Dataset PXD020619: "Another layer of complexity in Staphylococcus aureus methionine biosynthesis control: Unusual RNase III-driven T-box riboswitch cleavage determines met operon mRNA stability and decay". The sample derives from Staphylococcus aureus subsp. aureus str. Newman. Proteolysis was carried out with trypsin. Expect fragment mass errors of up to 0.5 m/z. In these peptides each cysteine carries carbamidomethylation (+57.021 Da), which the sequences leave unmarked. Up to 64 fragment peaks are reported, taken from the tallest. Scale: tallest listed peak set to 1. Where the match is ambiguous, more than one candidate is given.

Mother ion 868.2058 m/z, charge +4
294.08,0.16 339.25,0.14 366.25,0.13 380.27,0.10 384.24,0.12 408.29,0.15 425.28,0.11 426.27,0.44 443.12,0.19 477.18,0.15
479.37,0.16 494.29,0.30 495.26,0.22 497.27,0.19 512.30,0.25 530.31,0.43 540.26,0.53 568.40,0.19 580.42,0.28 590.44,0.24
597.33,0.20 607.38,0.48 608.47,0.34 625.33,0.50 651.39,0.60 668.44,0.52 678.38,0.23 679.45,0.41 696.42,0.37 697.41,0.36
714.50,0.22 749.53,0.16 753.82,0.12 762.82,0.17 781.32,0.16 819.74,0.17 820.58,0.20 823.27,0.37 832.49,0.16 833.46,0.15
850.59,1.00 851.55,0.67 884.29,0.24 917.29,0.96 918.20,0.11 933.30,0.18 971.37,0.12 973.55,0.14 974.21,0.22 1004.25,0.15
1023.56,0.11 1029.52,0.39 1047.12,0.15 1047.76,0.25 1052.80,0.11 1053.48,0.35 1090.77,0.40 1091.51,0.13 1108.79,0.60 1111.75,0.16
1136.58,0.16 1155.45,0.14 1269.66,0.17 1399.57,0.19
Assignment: VTIASNDKFNASEFLTSFDALHQLFIVSQVK (secure, 99%)
Modifications: none
Molecular formula: C159H245N39O48
Calculated mass: 3468.7929 Da
Intensity explained: 29%
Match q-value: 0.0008
Organism: Staphylococcus aureus
Fragment annotation:
y7: 820.58
y13++: 749.53
y14++: 823.27
y16++: 917.29
y17++: 973.55
y18++: 1047.12
y19++: 1111.75
y20++: 1155.45
y22+++: 832.49
y27+++: 1029.52
b14++: 762.82
b15++: 819.74
b21++: 1136.58
b24+++: 884.29
b25++: 1399.57
b30+++: 1108.79
b6-H2O: 568.40
b25+++ or y8: 933.30
y29+++ or b10: 1090.77